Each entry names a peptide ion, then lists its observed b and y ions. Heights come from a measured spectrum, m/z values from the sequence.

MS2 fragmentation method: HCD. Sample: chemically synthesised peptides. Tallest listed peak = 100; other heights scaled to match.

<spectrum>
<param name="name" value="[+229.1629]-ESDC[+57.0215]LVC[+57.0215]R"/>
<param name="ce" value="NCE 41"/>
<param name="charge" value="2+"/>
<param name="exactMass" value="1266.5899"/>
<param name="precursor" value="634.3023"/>
<mz>721.302 707.333 561.272 834.386 175.119 909.392 359.213 335.150 933.455 434.218 547.302 446.245 822.360</mz>
<intensity>100 92 85 64 59 36 26 19 19 9 9 8 6</intensity>
<assignment>"b4" "y5" "b3" "b5" "y1" "y7" "b1" "y2" "b6" "y3" "y4" "b2" "y6"</assignment>
</spectrum>

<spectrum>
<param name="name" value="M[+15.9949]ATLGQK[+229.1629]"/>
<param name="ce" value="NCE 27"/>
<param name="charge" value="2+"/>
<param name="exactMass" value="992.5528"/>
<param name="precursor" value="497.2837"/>
<mz>561.356 219.080 674.440 376.276 775.488 320.127 504.334 388.247 433.212</mz>
<intensity>100 58 42 31 26 25 21 6 4</intensity>
<assignment>"y3" "b2" "y4" "y1" "y5" "b3" "y2" "y5^2" "b4"</assignment>
</spectrum>

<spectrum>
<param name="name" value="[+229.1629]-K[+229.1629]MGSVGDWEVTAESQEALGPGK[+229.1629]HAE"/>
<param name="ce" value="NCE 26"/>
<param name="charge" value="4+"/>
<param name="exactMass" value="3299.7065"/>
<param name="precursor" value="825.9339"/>
<mz>462.759 924.510 774.418 567.323 434.248 860.461 867.489 924.982 724.884 1084.545 824.942 982.526 968.498 877.450 1189.109 1132.567 554.819 926.984 519.301 148.060</mz>
<intensity>100 99 98 80 66 59 59 59 41 41 39 36 33 32 32 31 25 25 19 16</intensity>
<assignment>"y7^2" "y7" "b10^2" "b7^2" "y6^2" "b12^2" "y6" "b13^2" "b9^2" "y18^2" "b11^2" "b22^3" "b14^2" "y15^2" "b18^2" "b17^2" "y9^2" "y16^2" "y8^2" "y1"</assignment>
</spectrum>

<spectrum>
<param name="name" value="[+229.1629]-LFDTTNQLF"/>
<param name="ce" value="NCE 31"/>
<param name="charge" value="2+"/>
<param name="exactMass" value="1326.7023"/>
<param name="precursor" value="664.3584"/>
<mz>1049.547 706.397 807.445 921.488 605.350 279.170 166.086 490.323 343.254 1162.631</mz>
<intensity>100 61 59 48 33 28 21 12 6 6</intensity>
<assignment>"b7" "b4" "b5" "b6" "b3" "y2" "y1" "b2" "b1" "b8"</assignment>
</spectrum>

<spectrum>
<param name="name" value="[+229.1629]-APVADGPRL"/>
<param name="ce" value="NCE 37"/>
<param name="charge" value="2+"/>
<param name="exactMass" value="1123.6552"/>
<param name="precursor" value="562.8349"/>
<mz>442.277 683.393 301.207 824.462 568.366 497.328 740.414 385.256 398.260 628.341 557.304 727.410</mz>
<intensity>100 52 40 18 9 7 7 2 2 2 1 1</intensity>
<assignment>"y4" "b5" "b1" "y8" "b4" "b3" "b6" "y3" "b2" "y6" "y5" "y7"</assignment>
</spectrum>

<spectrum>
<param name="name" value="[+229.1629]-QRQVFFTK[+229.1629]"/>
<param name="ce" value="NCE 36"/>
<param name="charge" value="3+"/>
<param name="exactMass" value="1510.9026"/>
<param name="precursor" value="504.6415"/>
<mz>477.323 624.392 376.276 120.081 771.460 444.766 257.669 321.698 642.388 514.330 371.232 518.300 870.529 358.229 998.587 568.824 741.457 888.525 1035.594</mz>
<intensity>100 94 84 81 56 38 31 31 25 22 19 19 16 12 12 9 9 9 9</intensity>
<assignment>"y2" "y3" "y1" "imm(F)" "y4" "b5^2" "b2^2" "b3^2" "b3" "b2" "b4^2" "b6^2" "y5" "b1" "y6" "b7^2" "b4" "b5" "b6"</assignment>
</spectrum>

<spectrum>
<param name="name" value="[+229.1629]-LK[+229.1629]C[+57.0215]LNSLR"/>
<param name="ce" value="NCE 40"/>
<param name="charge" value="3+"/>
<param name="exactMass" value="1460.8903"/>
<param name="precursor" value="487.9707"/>
<mz>175.119 544.339 430.775 487.317 587.855 350.760 560.329 762.393 343.254 489.278 602.362 375.235 288.203 700.512 1119.651</mz>
<intensity>100 87 51 37 33 23 18 17 16 13 11 10 8 2 2</intensity>
<assignment>"y1" "b5^2" "b3^2" "b4^2" "b6^2" "b2^2" "y7^2" "y6" "b1" "y4" "y5" "y3" "y2" "b2" "y7"</assignment>
</spectrum>

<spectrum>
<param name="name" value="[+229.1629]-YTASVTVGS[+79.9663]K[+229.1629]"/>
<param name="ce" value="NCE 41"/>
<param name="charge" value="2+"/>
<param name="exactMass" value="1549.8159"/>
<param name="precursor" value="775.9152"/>
<mz>393.234 376.276 652.350 494.281 565.318 751.419 852.466 450.244 1008.556</mz>
<intensity>100 85 84 75 71 28 28 17 7</intensity>
<assignment>"b1" "y1" "b4" "b2" "b3" "b5" "b6" "y6^2" "b8"</assignment>
</spectrum>